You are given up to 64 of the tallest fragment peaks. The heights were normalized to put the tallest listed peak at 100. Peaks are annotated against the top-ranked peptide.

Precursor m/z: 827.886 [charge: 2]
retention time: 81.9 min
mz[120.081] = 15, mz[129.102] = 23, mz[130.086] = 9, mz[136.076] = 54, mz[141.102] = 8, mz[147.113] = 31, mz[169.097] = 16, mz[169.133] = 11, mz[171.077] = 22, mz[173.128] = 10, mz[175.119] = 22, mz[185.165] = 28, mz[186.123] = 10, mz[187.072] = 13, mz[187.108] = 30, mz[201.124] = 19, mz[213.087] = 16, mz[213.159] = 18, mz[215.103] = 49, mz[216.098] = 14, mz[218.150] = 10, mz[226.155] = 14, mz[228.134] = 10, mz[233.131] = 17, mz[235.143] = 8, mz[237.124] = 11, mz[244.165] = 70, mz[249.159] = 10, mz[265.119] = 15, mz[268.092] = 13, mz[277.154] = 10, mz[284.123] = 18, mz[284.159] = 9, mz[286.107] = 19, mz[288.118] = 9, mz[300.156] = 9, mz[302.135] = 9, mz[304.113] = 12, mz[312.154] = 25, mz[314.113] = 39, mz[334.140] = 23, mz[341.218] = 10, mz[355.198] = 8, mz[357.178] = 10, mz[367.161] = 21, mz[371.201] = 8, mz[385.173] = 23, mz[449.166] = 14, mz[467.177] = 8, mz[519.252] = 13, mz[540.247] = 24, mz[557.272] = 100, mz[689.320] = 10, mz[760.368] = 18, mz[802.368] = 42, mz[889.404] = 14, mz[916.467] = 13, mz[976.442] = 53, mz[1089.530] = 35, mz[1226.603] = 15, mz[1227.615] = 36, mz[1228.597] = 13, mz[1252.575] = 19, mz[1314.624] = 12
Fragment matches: [(557.272, "y4-H2O+"), (244.165, "y2+"), (136.076, "Y immonium"), (976.442, "y8+"), (215.103, "b2+"), (1089.530, "y9+"), (147.113, "y1+"), (187.108, "a2+"), (385.173, "b4-H2O+"), (129.102, "y1-H2O+"), (201.124, "internal LS"), (1252.575, "y10+"), (284.123, "b3-H2O+"), (760.368, "y6+"), (265.119, "internal TY"), (226.155, "y2-H2O+"), (889.404, "y7+"), (304.113, "internal DST"), (237.124, "internal TY-CO"), (689.320, "y5+"), (277.154, "internal YL"), (249.159, "internal YL-CO"), (173.128, "internal LS-CO"), (288.118, "internal SEA"), (130.086, "y1-NH3+"), (302.135, "b3+"), (467.177, "internal DSTY"), (355.198, "y3-H2O+")]
Rank 1: VDSTYLSEANW(+15.99)EPK
Probability: 75%
Competing matches: another sequence or form (confidence 25%)

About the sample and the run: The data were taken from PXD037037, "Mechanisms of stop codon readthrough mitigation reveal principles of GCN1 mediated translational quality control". Species listed for the study: Caenorhabditis elegans and Homo sapiens. Proteins were subjected to digestion with trypsin. Acquired on Q Exactive HF with HCD.